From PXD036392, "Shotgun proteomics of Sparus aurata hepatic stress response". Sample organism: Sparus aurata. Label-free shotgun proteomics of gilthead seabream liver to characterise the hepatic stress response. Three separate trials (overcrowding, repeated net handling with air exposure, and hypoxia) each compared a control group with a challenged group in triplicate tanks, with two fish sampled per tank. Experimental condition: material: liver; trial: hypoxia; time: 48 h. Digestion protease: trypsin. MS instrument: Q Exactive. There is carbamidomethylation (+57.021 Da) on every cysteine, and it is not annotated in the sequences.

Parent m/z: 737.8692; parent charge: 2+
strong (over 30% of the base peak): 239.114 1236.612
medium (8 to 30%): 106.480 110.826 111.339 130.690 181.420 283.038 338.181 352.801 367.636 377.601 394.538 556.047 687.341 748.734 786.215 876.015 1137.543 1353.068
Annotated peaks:
1137.54: y10
1236.61: y11
687.34: y12^2+
239.11: b2
338.18: b3
Peptide call: THVDSMTSQTLVR 90%
Calculated mass: 1473.7246 Da
Matched intensity: 40%
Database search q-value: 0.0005
From protein: Multifunctional protein CAD (CAD, A0A671UBA5)
Protein positions: 1466-1478
Precursor neutral mass: 1473.724 Da
Stretches of unproven order: D4-R13